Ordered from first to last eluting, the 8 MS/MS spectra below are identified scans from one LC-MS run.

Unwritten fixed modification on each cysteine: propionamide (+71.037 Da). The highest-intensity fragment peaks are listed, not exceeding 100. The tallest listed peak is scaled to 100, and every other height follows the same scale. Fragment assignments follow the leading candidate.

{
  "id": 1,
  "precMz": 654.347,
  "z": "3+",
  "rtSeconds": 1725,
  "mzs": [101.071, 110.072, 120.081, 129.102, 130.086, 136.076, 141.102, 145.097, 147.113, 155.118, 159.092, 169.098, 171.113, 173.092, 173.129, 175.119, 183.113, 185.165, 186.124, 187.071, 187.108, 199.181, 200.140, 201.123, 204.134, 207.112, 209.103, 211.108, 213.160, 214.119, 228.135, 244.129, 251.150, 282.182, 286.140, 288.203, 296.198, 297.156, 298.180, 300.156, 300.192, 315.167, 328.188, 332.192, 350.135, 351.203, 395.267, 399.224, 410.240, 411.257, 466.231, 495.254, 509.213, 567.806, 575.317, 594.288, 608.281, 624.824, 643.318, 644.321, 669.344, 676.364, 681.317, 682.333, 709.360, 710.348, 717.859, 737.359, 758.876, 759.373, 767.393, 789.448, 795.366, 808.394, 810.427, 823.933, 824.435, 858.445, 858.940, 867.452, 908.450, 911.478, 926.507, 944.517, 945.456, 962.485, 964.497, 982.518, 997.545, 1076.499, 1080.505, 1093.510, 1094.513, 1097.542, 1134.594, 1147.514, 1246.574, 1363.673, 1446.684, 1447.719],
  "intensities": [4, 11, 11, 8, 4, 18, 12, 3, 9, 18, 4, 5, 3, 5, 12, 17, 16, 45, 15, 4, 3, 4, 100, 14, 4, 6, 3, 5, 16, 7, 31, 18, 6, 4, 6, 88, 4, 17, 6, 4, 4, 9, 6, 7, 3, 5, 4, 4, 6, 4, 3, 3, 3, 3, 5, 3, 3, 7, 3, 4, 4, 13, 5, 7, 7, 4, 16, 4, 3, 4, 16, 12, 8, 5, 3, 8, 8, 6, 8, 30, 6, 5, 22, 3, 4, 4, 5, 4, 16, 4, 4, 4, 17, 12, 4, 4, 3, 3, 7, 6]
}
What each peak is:
- y1 +R, 175.119
- y2 +I, 288.203
- y5 +ATD, 575.317
- y6 +T, 676.364
- y7 +L, 789.448
- y8 +H, 926.507
- y9 +A, 997.545
- y10 +H, 1134.594
- y10^2, 567.806
- y11^2 +N, 624.824
- y12 +D, 1363.673
- y13^2 +A, 717.859
- y14^2 +V, 767.393
- y15^2 +L, 823.933
- y16^2 +S, 867.452
- b2 +NI, 228.135
- b3 +S, 315.167
- y4-17^2, 244.129
- y14-17^2, 758.876
- y16-18^2, 858.445
- y16-17^2, 858.940
- b2-17, 211.108
- b3-18, 297.156
- b4-18, 410.240
- a2, 200.140
- internal-TA-28, 145.097
- internal-VA, 171.113
- internal-TA, 173.092
- internal-IS-28, 173.129
- internal-IS-18, 183.113
- internal-AD, 187.071
- internal-IS, 201.123
- internal-HA, 209.103
- internal-HL, 251.150
- internal-SLV-18, 282.182
- internal-VAD, 286.140
- internal-SLV, 300.192
- H immonium, 110.072
- y14-17^2 iso1, 759.373
- y15^2 iso1, 824.435
Sequences that fit: {"NISLVADNHAHLTATDIR": 0.99}
Theoretical neutral mass: 1960.0126 Da
Share of listed intensity explained: 58%
Order not fixed by the main ion series: N1-I2, A14-D16
Looks chimeric with: LVGEINSGADFGK [z=2] - y1 147.113, y2 204.134, b2 213.160, y3 351.203, b4 399.224, y4 466.231, y6 594.288, y7 681.317, y8 795.366, y9 908.450, y11 1094.513

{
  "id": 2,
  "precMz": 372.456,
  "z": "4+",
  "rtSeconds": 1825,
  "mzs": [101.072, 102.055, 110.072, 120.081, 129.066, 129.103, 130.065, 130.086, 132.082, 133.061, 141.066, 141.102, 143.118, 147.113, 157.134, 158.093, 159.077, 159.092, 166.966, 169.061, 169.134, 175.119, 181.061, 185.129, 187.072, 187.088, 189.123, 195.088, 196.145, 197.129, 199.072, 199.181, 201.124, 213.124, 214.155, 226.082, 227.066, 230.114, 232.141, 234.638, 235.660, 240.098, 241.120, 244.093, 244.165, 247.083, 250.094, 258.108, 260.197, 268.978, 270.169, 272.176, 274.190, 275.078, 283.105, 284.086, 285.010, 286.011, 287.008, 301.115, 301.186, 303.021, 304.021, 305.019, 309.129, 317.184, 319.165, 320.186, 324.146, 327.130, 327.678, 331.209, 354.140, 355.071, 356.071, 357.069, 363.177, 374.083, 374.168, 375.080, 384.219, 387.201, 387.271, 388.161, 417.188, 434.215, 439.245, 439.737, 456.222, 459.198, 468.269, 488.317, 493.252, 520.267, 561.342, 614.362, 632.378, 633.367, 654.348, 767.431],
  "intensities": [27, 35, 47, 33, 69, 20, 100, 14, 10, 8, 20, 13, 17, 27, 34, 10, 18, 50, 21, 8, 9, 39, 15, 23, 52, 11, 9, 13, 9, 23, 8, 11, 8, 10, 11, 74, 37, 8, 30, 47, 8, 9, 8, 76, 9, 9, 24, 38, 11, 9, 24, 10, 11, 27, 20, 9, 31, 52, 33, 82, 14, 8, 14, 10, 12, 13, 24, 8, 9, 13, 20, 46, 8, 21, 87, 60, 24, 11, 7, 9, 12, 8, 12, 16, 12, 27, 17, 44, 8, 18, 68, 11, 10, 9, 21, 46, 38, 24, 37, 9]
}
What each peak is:
- y1 +R, 175.119
- y2 +G, 232.141
- y3 +V, 331.209
- y4 +H, 468.269
- y4^2, 234.638
- y5 +W, 654.348
- y5^2, 327.678
- y6 +L, 767.431
- y6^2, 384.219
- b3 +NGH, 309.129
- b5 +IA, 493.252
- y1-17, 158.093
- y5-17^2, 319.165
- y7-17^2, 439.737
- Q immonium, 101.072
- H immonium, 110.072
- W immonium, 159.092
Sequences that fit: {"NGHIAVQLWHVGR": 0.99}
Theoretical neutral mass: 1485.7953 Da
Share of listed intensity explained: 22%
Order not fixed by the main ion series: N1-H3, I4-A5, V6-Q7

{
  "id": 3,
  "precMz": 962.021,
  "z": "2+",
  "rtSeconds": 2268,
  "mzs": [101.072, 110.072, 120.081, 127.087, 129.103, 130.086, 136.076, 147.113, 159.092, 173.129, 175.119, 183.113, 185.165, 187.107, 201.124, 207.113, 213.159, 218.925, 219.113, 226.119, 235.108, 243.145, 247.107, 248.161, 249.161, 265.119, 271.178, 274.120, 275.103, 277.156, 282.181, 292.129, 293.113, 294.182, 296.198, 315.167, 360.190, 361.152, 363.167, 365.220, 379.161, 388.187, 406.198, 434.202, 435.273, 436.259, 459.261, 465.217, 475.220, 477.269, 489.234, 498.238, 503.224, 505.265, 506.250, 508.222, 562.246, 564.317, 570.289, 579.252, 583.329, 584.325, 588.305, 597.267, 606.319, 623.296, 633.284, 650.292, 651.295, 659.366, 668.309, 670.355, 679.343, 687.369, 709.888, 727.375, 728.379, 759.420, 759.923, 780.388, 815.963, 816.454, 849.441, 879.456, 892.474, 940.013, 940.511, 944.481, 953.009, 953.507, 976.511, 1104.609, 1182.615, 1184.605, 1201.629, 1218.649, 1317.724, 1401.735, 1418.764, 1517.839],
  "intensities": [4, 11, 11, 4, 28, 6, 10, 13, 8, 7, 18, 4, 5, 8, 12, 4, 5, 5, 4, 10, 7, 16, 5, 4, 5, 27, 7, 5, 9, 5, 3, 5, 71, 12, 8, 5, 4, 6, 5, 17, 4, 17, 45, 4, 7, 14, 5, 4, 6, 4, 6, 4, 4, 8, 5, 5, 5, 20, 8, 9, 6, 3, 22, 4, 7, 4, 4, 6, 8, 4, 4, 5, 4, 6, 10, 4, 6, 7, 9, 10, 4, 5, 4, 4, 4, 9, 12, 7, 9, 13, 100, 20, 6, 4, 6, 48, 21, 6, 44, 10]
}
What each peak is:
- y1 +R, 175.119
- y3 +FI, 435.273
- y4 +E, 564.317
- y5 +D, 679.343
- y6 +T, 780.388
- y7 +V, 879.456
- y8 +P, 976.511
- y9 +K, 1104.609
- y10 +N, 1218.649
- y11 +V, 1317.724
- y11^2, 659.366
- y12 +T, 1418.764
- y12^2, 709.888
- y13 +V, 1517.839
- y13^2, 759.420
- y14^2 +L, 815.963
- b2 +EY, 293.113
- b3 +L, 406.198
- b4 +V, 505.265
- b5 +T, 606.319
- y2-17, 271.178
- y10-17, 1201.629
- y12-17, 1401.735
- b2-18, 275.103
- b3-18, 388.187
- b5-18, 588.305
- b6-18, 687.369
- a2, 265.119
- a4, 477.269
- p-18^2, 953.009
- p-17^2, 953.507
- internal-VT-28, 173.129
- internal-VT-18, 183.113
- internal-LV-28, 185.165
- internal-VT, 201.124
- internal-LV, 213.159
- internal-NK, 243.145
- internal-YL-28, 249.161
- internal-YL, 277.156
- internal-TVN, 315.167
- F immonium, 120.081
- Y immonium, 136.076
- y13^2 iso1, 759.923
Sequences that fit: {"EYLVTVNKPVTDEFIR": 0.99}
Theoretical neutral mass: 1922.0149 Da
Share of listed intensity explained: 65%
Order not fixed by the main ion series: E1-Y2, F14-I15

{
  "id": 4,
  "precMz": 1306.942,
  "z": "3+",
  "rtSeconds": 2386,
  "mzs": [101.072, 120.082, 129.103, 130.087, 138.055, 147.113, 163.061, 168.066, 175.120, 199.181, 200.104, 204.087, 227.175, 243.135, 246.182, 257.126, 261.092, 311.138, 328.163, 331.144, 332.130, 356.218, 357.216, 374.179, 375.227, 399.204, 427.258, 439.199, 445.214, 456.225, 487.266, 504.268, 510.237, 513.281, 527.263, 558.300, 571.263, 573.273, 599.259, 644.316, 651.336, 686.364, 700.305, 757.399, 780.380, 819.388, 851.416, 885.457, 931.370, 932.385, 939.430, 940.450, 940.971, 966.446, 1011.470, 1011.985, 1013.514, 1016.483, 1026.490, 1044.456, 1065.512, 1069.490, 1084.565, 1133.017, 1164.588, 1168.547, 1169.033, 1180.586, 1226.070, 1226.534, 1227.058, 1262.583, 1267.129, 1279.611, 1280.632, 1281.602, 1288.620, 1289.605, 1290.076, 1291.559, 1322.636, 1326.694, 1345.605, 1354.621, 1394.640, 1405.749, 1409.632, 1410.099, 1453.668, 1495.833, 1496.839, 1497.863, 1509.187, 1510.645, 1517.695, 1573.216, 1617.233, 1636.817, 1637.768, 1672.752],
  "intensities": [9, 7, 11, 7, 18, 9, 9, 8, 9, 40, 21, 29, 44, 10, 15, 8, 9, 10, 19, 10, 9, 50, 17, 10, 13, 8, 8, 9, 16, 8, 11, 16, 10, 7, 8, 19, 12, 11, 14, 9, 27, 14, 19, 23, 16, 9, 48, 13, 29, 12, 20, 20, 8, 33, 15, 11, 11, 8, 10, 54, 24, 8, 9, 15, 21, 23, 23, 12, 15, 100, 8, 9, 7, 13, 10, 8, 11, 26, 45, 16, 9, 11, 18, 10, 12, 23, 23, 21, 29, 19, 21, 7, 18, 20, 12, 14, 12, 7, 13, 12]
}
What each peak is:
- y1 +K, 147.113
- y2 +V, 246.182
- y3 +E, 375.227
- y4 +E, 504.268
- y5 +F, 651.336
- y6 +E, 780.380
- y7 +A, 851.416
- y8 +D, 966.446
- y9 +V, 1065.512
- y10 +V, 1164.588
- y11 +D, 1279.611
- y12 +D, 1394.640
- y14 +KD, 1637.768
- y14^2, 819.388
- y18^2, 1011.470
- y21^2 +GAD, 1133.017
- y22^2 +A, 1168.547
- y23^2 +D, 1226.070
- y25^2 +GA, 1290.076
- y28^2 +AQQ, 1453.668
- y29^2 +Q, 1517.695
- y31^2 +AQ, 1617.233
- b2 +LL, 227.175
- b3 +E, 356.218
- b4 +M, 487.266
- b5 +A, 558.300
- b6 +Q, 686.364
- b7 +A, 757.399
- b8 +Q, 885.457
- b9 +Q, 1013.514
- b10 +A, 1084.565
- y1-18, 129.103
- y1-17, 130.087
- y3-18, 357.216
- y11-17, 1262.583
- y26-17^2, 1345.605
- y27-17^2, 1409.632
- y29-17^2, 1509.187
- y30-17^2, 1573.216
- y32-17^2, 1672.752
- b12-18, 1322.636
- a2, 199.181
- internal-AQ, 200.104
- internal-LE, 243.135
- internal-QQ, 257.126
- internal-EM, 261.092
- internal-QAQ, 328.163
- internal-MAQ, 331.144
- internal-EMA, 332.130
- internal-LEM, 374.179
- internal-LEMA, 445.214
- internal-QAQQ, 456.225
- Q immonium, 101.072
- F immonium, 120.082
Sequences that fit: {"LLEMAQAQQAQQGADAGADNAAQKDDDVVDAEFEEVK": 0.99}
Theoretical neutral mass: 3917.7861 Da
Share of listed intensity explained: 56%
Order not fixed by the main ion series: G13-A14, G17-D19, N20-Q23, K24-D25

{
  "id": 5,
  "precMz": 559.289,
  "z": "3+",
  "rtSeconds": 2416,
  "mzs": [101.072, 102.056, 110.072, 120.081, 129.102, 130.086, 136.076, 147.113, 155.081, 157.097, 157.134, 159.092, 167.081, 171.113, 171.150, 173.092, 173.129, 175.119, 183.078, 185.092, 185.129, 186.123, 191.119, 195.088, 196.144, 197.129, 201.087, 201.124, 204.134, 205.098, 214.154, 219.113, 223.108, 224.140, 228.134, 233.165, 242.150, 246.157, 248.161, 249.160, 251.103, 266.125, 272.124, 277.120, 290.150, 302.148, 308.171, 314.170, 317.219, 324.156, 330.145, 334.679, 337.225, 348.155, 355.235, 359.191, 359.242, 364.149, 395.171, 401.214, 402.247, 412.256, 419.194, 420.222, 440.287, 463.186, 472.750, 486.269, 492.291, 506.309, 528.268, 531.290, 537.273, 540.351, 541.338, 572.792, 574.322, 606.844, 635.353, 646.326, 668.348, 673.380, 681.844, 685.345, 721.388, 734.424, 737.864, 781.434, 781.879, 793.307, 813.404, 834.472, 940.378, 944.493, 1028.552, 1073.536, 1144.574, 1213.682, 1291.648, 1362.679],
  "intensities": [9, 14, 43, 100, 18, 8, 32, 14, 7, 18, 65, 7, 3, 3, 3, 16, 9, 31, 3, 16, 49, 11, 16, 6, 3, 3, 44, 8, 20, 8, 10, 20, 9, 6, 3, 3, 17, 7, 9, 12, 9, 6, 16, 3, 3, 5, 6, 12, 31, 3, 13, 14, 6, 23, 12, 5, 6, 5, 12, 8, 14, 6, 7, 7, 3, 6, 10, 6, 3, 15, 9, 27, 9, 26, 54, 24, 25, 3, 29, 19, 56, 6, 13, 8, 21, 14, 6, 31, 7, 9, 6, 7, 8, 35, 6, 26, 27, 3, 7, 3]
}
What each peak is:
- y1 +R, 175.119
- y3 +QV, 402.247
- y4 +E, 531.290
- y5 +H, 668.348
- y5^2, 334.679
- y6 +L, 781.434
- y7 +Y, 944.493
- y7^2, 472.750
- y8 +E, 1073.536
- y8^2, 537.273
- y9 +A, 1144.574
- y9^2, 572.792
- y10 +F, 1291.648
- y10^2, 646.326
- y11 +A, 1362.679
- y11^2, 681.844
- y13^2 +AE, 781.879
- b2 +LA, 185.129
- b3 +E, 314.170
- y8-18^2, 528.268
- a2, 157.134
- internal-AE-28, 173.092
- internal-AE-18, 183.078
- internal-AF-28, 191.119
- internal-AE, 201.087
- internal-AF, 219.113
- internal-QV, 228.134
- internal-AEA, 272.124
- internal-AFA, 290.150
- internal-EAF-18, 330.145
- internal-EAF, 348.155
- internal-AEY, 364.149
- internal-HEQ, 395.171
- internal-AEAF, 419.194
- Q immonium, 101.072
- E immonium, 102.056
- H immonium, 110.072
- F immonium, 120.081
- Y immonium, 136.076
Sequences that fit: {"LAEAFAEYLHEQVR": 0.99}
Theoretical neutral mass: 1674.8366 Da
Share of listed intensity explained: 59%
Order not fixed by the main ion series: Q12-V13

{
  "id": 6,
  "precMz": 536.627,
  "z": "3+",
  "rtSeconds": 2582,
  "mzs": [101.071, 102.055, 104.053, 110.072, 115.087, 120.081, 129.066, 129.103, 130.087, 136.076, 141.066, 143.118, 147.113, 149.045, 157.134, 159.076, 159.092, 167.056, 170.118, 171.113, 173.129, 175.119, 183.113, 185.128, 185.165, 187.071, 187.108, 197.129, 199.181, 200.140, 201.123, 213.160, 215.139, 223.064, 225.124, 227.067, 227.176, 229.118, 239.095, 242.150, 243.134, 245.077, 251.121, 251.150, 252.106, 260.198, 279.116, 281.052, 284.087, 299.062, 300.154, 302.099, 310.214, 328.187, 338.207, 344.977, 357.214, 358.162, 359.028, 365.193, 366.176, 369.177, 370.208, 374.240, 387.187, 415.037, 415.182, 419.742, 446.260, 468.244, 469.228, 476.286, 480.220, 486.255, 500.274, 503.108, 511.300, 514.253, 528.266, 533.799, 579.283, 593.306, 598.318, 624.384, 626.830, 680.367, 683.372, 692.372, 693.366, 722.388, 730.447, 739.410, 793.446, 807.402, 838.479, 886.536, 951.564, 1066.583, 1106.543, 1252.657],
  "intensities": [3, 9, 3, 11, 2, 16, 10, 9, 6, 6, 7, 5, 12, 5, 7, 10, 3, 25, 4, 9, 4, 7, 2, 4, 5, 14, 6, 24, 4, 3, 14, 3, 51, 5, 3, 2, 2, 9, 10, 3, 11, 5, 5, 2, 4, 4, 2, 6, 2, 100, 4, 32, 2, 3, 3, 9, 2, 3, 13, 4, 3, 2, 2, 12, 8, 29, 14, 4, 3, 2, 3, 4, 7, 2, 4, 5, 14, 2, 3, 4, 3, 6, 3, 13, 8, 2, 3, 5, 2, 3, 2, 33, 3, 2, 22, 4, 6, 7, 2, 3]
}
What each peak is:
- y1 +K, 147.113
- y2 +L, 260.198
- y3 +N, 374.240
- y4 +H, 511.300
- y5 +L, 624.384
- y6 +D, 739.410
- y6^2, 370.208
- y7 +V, 838.479
- y7^2, 419.742
- y8 +L, 951.564
- y8^2, 476.286
- y9 +D, 1066.583
- y9^2, 533.799
- y10^2 +E, 598.318
- y11 +G, 1252.657
- y11^2, 626.830
- y12^2 +L, 683.372
- b2 +EI, 243.134
- y1-18, 129.103
- y1-17, 130.087
- y3-17, 357.214
- y6-17, 722.388
- b2-18, 225.124
- b3-18, 338.207
- a1, 102.055
- a2, 215.139
- internal-GED-18, 284.087
- internal-LGE, 300.154
- internal-GED, 302.099
- internal-DLV, 328.187
- internal-EDL, 358.162
- internal-LHN, 365.193
- internal-DLH, 366.176
- internal-LGED, 415.182
- internal-DLHN, 480.220
- H immonium, 110.072
Sequences that fit: {"EILGEDLVDLHNLK": 0.99}
Theoretical neutral mass: 1606.8566 Da
Share of listed intensity explained: 41%
Order not fixed by the main ion series: E1-I2

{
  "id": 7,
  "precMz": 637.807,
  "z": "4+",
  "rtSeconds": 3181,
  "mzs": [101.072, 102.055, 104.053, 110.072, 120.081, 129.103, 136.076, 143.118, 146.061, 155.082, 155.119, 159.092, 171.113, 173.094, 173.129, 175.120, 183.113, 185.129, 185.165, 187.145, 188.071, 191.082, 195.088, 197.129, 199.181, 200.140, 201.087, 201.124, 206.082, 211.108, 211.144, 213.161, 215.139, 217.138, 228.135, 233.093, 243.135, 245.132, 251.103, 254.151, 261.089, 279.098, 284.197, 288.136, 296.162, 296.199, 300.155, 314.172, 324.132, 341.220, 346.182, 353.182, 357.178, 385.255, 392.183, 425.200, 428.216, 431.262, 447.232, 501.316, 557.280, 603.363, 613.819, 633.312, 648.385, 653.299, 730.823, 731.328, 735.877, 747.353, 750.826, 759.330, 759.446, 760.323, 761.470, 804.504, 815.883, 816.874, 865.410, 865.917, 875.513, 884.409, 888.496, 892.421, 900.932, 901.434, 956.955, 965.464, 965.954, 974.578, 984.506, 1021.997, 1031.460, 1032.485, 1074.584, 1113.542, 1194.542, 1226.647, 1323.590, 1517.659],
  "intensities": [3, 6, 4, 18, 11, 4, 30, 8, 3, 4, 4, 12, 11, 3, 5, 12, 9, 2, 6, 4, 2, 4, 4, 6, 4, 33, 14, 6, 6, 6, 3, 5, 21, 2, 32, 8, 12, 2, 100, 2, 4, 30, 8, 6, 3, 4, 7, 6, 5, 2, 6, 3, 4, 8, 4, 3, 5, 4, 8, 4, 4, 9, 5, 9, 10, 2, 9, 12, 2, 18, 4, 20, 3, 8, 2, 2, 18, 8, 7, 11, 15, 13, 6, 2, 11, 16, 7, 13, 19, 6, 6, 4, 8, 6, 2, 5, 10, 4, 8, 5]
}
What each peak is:
- y1 +R, 175.120
- y3 +GN, 346.182
- y4 +T, 447.232
- y5 +W, 633.312
- y6 +N, 747.353
- y7 +H, 884.409
- y9 +YF, 1194.542
- y10 +E, 1323.590
- y11^2 +H, 730.823
- y12 +G, 1517.659
- y12^2, 759.330
- y13^2 +I, 815.883
- y14^2 +V, 865.410
- y15^2 +A, 900.932
- y16^2 +E, 965.464
- y17^2 +I, 1021.997
- b2 +DY, 279.098
- b3 +L, 392.183
- b15^2, 901.434
- y10-18^2, 653.299
- y12-17^2, 750.826
- y16-17^2, 956.955
- b2-18, 261.089
- b6-17, 731.328
- b15-18^2, 892.421
- a2, 251.103
- internal-AV-28, 143.118
- internal-AV, 171.113
- internal-EA-28, 173.094
- internal-VI-28, 185.165
- internal-GH, 195.088
- internal-LN-28, 200.140
- internal-EA, 201.087
- internal-VI, 213.161
- internal-LN, 228.135
- internal-AVI, 284.197
- internal-WT, 288.136
- internal-EAV, 300.155
- internal-GHE, 324.132
- internal-LNI, 341.220
- internal-NIE, 357.178
- internal-NIEA, 428.216
- E immonium, 102.055
- H immonium, 110.072
- F immonium, 120.081
- Y immonium, 136.076
- W immonium, 159.092
- y14^2 iso1, 865.917
Sequences that fit: {"DYLNIEAVIGHEYFHNWTGNR": 0.99}
Theoretical neutral mass: 2547.1931 Da
Share of listed intensity explained: 67%
Order not fixed by the main ion series: D1-Y2, Y13-F14, G19-N20
Looks chimeric with: ELAEMLLESFNNHPLR [z=3] - b2 243.135, b3 314.172, y3 385.255, y8 984.506, y9 1113.542

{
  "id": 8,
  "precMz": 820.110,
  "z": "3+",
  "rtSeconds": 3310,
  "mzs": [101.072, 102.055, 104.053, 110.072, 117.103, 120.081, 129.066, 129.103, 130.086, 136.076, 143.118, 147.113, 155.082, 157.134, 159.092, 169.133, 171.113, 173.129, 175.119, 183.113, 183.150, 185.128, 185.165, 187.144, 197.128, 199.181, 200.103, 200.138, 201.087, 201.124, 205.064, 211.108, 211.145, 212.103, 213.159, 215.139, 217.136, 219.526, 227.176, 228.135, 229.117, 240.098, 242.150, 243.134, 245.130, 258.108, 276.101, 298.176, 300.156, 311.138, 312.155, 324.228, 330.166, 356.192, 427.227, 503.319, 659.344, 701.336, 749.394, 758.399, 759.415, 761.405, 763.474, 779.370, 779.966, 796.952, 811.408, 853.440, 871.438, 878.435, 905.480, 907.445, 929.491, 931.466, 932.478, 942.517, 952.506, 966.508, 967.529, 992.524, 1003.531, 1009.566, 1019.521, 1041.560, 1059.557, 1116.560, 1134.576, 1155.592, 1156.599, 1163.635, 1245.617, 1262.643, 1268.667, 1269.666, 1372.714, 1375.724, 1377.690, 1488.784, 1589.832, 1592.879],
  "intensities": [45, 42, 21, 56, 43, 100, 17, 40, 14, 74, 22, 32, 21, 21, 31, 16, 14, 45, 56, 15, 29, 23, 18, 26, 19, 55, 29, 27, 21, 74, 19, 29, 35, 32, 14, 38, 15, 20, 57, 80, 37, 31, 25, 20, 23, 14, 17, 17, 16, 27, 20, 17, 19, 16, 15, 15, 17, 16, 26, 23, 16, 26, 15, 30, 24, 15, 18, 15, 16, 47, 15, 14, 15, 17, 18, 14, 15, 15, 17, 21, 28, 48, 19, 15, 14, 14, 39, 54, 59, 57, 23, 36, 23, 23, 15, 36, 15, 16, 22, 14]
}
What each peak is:
- y1 +K, 147.113
- y4 +LKD, 503.319
- y6 +EE, 761.405
- y8 +EI, 1003.531
- y9 +M, 1134.576
- y10 +Q, 1262.643
- y11 +L, 1375.724
- y12 +L, 1488.784
- y13 +T, 1589.832
- b2 +VQ, 228.135
- b3 +Q, 356.192
- b4 +A, 427.227
- b20^2, 1156.599
- y1-18, 129.103
- y1-17, 130.086
- y9-18, 1116.560
- y10-17, 1245.617
- b2-17, 211.108
- b9-18, 952.506
- a2, 200.138
- internal-AID, 300.156
- internal-IDT-18, 312.155
- internal-IDT, 330.166
- Q immonium, 101.072
- E immonium, 102.055
- M immonium, 104.053
Sequences that fit: {"VQQAIDTITLLQMEIEELKDK": 0.99}
Theoretical neutral mass: 2457.3036 Da
Share of listed intensity explained: 27%
Order not fixed by the main ion series: V1-Q2, I5-I8, E14-I15, L18-D20

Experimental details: Proteolytic enzyme: trypsin. The experiment used Q Exactive as its mass spectrometer.